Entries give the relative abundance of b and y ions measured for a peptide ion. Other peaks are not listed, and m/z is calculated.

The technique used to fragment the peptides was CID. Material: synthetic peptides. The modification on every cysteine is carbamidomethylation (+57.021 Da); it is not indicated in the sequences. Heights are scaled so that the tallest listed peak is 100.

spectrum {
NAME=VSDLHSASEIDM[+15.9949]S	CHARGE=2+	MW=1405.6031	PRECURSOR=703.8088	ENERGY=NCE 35
253.0853/11 "y2";302.1347/2 "b3";320.1585/1 "b6++";368.1122/30 "y3";399.1931/3 "b8++";415.2187/1 "b4";481.1963/20 "y4";496.7031/1 "y9++";520.2563/2 "b10++";552.2776/13 "b5";
553.2451/4 "y10++";577.7698/14 "b11++";610.2389/14 "y5";610.7586/14 "y11++";639.3097/7 "b6";651.2875/61 "b12++";654.2747/7 "y12++";697.2709/1 "y6";710.3468/8 "b7";768.3080/4 "y7";
797.3788/16 "b8";855.3400/8 "y8";926.4214/46 "b9";992.3989/4 "y9";1039.5055/100 "b10";1105.4830/4 "y10";1154.5323/41 "b11";1220.5100/3 "y11";1301.5677/1 "b12";1307.5420/1 "y12"
}

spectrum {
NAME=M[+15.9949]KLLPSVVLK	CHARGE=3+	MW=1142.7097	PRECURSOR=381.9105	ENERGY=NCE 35
130.6021/4 "y2++";147.1128/6 "y1";180.1363/1 "y3++";195.1145/1 "b3++";229.6705/12 "y4++";251.6565/39 "b4++";260.1969/8 "y2";273.1865/1 "y5++";276.1376/6 "b2";300.1829/18 "b5++";
321.7129/85 "y6++";343.6989/49 "b6++";359.2653/46 "y3";378.2549/1 "y7++";389.2217/24 "b3";393.2331/15 "b7++";434.7969/2 "y8++";442.7673/10 "b8++";458.3337/22 "y4";498.8444/2 "y9++";
499.3094/8 "b9++";502.3058/100 "b4";545.3657/21 "y5";599.3585/1 "b5";642.4185/30 "y6";686.3906/4 "b6";755.5026/1 "y7";785.4590/2 "b7";868.5866/1 "y8";884.5274/1 "b8"
}

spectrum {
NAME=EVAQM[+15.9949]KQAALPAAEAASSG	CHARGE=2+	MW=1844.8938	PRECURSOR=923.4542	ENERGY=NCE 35
300.1554/1 "b3";321.1405/1 "y4";392.1776/2 "y5";428.2140/1 "b4";487.2422/1 "b9++";521.2202/2 "y6";575.2494/2 "b5";592.2573/3 "y7";592.3106/3 "b11++";627.8292/1 "b12++";
636.3331/1 "y14++";663.2944/2 "y8";663.3477/2 "b13++";703.3444/1 "b6";727.8690/4 "b14++";760.3472/100 "y9";763.3876/10 "b15++";773.8801/5 "y16++";798.9061/16 "b16++";809.3987/7 "y17++";
831.4029/3 "b7";842.4222/10 "b17++";873.4312/22 "y10";885.9382/4 "b18++";902.4400/8 "b8";944.4683/3 "y11";973.4772/16 "b9";1015.5055/3 "y12";1086.5612/83 "b10";1143.5641/2 "y13";
1183.6140/1 "b11";1254.6511/4 "b12";1271.6591/2 "y14";1325.6882/5 "b13";1418.6945/1 "y15";1454.7308/5 "b14";1525.7679/1 "b15";1546.7529/1 "y16";1596.8051/1 "b16";1683.8370/1 "b17"
}

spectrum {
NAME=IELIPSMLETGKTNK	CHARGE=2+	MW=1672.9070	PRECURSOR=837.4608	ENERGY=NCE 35
243.1339/5 "b2";261.1557/1 "y2";356.2180/19 "b3";362.2034/1 "y3";389.2087/1 "y7++";469.3021/5 "b4";490.2984/1 "y4";511.2710/2 "y9++";547.3198/1 "y5";554.7870/1 "y10++";
566.3548/1 "b5";603.3134/12 "y11++";648.3675/4 "y6";653.3868/1 "b6";659.8554/9 "y12++";707.3865/2 "b13++";716.3974/13 "y13++";764.4080/4 "b14++";777.4101/4 "y7";780.9187/3 "y14++";
784.4274/4 "b7";890.4942/3 "y8";897.5114/2 "b8";1021.5347/2 "y9";1026.5540/2 "b9";1108.5667/4 "y10";1127.6017/2 "b10";1184.6232/2 "b11";1205.6195/100 "y11";1312.7181/3 "b12";
1318.7035/4 "y12";1413.7657/3 "b13";1431.7876/2 "y13";1527.8087/4 "b14";1560.8302/1 "y14"
}